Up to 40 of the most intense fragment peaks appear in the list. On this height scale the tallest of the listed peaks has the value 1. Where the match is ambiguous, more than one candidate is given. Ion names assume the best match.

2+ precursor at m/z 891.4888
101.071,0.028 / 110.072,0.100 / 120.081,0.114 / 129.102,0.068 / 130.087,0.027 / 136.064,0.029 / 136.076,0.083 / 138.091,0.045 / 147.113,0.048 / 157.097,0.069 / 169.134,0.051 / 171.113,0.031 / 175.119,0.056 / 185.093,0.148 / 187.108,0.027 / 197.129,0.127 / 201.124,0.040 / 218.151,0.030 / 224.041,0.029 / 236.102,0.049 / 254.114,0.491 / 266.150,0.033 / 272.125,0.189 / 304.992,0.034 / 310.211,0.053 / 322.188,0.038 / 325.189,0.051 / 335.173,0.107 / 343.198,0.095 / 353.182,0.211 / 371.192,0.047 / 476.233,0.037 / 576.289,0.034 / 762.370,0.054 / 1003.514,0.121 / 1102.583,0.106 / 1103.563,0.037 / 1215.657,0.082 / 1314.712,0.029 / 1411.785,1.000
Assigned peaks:
ion	m/z
y(1) +R	175.119
y(5)	576.289
y(6) +W	762.370
y(8) +IQ	1003.514
y(9) +V	1102.583
y(10) +I	1215.657
y(12) +PV	1411.785
b(2) +SP	185.093
b(3) +S	272.125
b(4) +V	371.192
b(3)-H2O	254.114
b(4)-H2O	353.182
a(2)	157.097
a(4)	343.198
internal VP-CO	169.134
internal SV	187.108
internal VP	197.129
internal PVI	310.211
imm Q	101.071
Candidates:
- SPSVPVIVIQWGTWGR (99%)
Molecular formula: C84H128N22O21; Precursor mass error: +0.3 ppm; Share of listed intensity explained: 74%; Backbone bonds with an ion: 9 of 15; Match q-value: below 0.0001; Observed mass: 1780.963 Da; Residues whose order the peaks leave open: S1-P2, P5-V6, I9-Q10, G12-G15

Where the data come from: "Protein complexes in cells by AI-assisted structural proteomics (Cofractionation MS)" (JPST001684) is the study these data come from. Sample origin: Bacillus subtilis subsp. subtilis str. 168. Sample details: strain: 168. Enzyme used for proteolysis: trypsin. Measured on Q Exactive.